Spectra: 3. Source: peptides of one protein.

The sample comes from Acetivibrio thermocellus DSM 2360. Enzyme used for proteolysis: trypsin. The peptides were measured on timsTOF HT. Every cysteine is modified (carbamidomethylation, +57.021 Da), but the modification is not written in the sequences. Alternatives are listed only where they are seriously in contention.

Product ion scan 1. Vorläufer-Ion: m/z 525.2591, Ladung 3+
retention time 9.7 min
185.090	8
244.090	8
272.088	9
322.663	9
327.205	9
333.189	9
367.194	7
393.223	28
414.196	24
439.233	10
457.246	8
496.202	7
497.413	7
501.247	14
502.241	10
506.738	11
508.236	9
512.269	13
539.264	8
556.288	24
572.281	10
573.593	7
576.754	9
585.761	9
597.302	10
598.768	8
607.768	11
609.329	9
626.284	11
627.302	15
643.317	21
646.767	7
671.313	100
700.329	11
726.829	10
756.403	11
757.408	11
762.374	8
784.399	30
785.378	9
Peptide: NVIGQDYLDYAFR
ID confidence: 99%
Alternatives: none close
Assignments: 244.090 internal-QD | 327.205 b(3) | 367.194 b(4)-NH3 | 393.223 y(3) | 414.196 internal-IGQD | 539.264 y(4)-NH3 | 556.288 y(4) | 627.302 b(6) | 671.313 y(5) | 784.399 y(6)

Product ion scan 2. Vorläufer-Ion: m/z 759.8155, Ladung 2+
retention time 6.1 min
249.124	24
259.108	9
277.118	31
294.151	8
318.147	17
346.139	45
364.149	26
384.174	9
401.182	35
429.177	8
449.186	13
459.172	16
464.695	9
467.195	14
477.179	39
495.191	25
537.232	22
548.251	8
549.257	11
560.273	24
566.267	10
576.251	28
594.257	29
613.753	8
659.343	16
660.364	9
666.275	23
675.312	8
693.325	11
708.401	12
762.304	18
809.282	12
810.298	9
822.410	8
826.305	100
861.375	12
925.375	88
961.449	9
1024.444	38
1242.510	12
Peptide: EFSMVVCENEM(+15.99)K
ID confidence: 99%
Alternatives: none close
Assignments: 249.124 a(2) | 259.108 b(2)-H2O | 277.118 b(2) | 294.151 y(2) | 318.147 internal-SMV | 346.139 b(3)-H2O | 364.149 b(3) | 467.195 a(4) | 477.179 b(4)-H2O | 495.191 b(4) | 537.232 y(4) | 566.267 a(5) | 576.251 b(5)-H2O | 594.257 b(5) | 666.275 y(5) | 675.312 b(6)-H2O | 693.325 b(6) | 762.304 y(6)-CH4SO | 809.282 y(6)-NH3 | 826.305 y(6) | 861.375 y(7)-CH4SO | 925.375 y(7) | 1024.444 y(8) | 1242.510 y(10)

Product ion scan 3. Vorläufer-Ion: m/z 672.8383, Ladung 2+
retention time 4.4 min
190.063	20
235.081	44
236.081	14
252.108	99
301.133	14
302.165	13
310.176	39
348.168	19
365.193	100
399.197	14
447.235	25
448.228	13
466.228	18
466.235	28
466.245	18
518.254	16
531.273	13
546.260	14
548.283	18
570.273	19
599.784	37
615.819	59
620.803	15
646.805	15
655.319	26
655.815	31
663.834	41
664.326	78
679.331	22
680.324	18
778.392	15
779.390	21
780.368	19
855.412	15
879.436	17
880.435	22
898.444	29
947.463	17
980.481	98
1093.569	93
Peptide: NHITTVMTHYK
ID confidence: 99%
Alternatives: none close
Assignments: 235.081 b(2)-NH3 | 252.108 b(2) | 310.176 y(2) | 348.168 b(3)-NH3 | 365.193 b(3) | 399.197 b(7)²⁺ | 447.235 y(3) | 448.228 b(4)-H2O | 466.245 b(4) | 518.254 b(9)²⁺ | 548.283 y(4) | 599.784 b(10)²⁺ | 615.819 y(10)²⁺ | 663.834 precursor-H2O²⁺ | 664.326 precursor-NH3²⁺ | 679.331 y(5) | 778.392 y(6) | 779.390 b(7)-H2O | 780.368 b(7)-NH3 | 879.436 y(7) | 880.435 b(8)-H2O | 898.444 b(8) | 980.481 y(8) | 1093.569 y(9)

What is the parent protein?
Endo-1,4-beta-xylanase Z (xynZ, P10478).

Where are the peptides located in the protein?
EFSMVVCENEMK (552-563), NHITTVMTHYK (624-634), NVIGQDYLDYAFR (661-673).

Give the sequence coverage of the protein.
The coverage comes to 36 of 837 residues, or 4%.